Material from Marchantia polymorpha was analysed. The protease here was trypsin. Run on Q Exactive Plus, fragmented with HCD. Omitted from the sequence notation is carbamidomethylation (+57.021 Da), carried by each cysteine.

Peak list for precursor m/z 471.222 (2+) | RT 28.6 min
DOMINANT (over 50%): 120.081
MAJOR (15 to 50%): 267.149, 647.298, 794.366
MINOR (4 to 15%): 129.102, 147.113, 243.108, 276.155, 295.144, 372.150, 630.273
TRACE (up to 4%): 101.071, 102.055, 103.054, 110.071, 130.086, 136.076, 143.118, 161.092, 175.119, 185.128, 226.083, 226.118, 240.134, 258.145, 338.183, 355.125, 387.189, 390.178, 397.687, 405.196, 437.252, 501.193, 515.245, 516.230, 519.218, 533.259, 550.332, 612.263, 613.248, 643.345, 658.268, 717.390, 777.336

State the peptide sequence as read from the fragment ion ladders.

The precursor ion at m/z 471.222 carries charge 2+, so its neutral mass is 940.429 Da.

y-ion ladder, read starting at the C-terminus, from H2O plus a proton (19.018):
y1 147.113: +128.095 = K
y2 276.155: +129.042 = E
y3 405.196: +129.041 = E
y4 533.259: +128.063 = Q
y5 647.298: +114.039 = N
y6 794.366: +147.068 = F
Going from the last y ion to the whole peptide (MH+): 147.07 = F

Peptide matched to the spectrum: FFNQEEK, computed mass 940.429 Da.

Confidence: 99%
Fragment assignments: 120.08 immonium F, 267.15 a(2), 647.30 y(5), 794.37 y(6), 630.27 y(5)-17, 129.10 y(1)-18, 295.14 b(2), 243.11 NQ internal, 276.16 y(2), 147.11 y(1), 372.15 NQE internal, 258.15 y(2)-18, 387.19 y(3)-18, 405.20 y(3), 516.23 y(4)-17, 130.09 y(1)-17, 533.26 y(4), 501.19 NQEE internal, 515.25 y(4)-18, 390.18 FNQ internal, 397.69 y(6)(2+), 101.07 immonium Q, 102.06 immonium E, 519.22 FNQE internal